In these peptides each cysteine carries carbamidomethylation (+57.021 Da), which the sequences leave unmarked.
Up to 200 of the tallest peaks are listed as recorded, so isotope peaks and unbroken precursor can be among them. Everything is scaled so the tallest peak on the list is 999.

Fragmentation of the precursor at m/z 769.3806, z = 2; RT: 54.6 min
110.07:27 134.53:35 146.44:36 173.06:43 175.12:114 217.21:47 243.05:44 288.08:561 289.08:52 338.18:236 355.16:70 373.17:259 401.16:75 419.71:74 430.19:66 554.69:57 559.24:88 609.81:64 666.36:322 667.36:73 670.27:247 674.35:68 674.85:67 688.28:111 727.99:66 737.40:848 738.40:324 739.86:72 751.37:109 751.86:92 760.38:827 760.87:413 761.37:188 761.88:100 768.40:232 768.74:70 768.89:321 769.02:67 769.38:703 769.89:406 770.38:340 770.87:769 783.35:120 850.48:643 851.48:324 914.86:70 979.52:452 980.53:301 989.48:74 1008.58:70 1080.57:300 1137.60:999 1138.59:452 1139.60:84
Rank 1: GDDLGTEIANTLYR
Confidence: 99%
Close rivals: none
Mods: none
Elemental formula: C65H104N18O25
Theoretical neutral mass: 1536.7420 Da
Protein: Exosome complex component RRP42 (EXOSC7, Q15024)
Taxon: Homo sapiens
Measured neutral mass: 1536.747 Da
Assigned peaks: 1137.60: y_10 | 737.40: y_6 | 760.38: prec-18^2 | 769.38: prec^2 | 850.48: y_7 | 288.08: b_3 | 979.52: y_8 | 1138.59: y_10+i | 760.87: prec-18^2+i | 769.89: prec^2+i | 738.40: y_6+i | 851.48: y_7+i | 666.36: y_5 | 980.53: y_8+i | 1080.57: y_9 | 373.17: a_4 | 670.27: b_7-18 | 338.18: y_2 | 761.37: prec-18^2+2i | 783.35: b_8-18 | 175.12: y_1 | 688.28: b_7 | 559.24: b_6 | 1139.60: y_10+2i | 401.16: b_4 | 667.36: y_5+i | 674.35: y_12-18^2 | 674.85: y_12-18^2+i | 289.08: b_3+i | 173.06: b_2

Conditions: The sample comes from Homo sapiens. The data were collected using HCD fragmentation.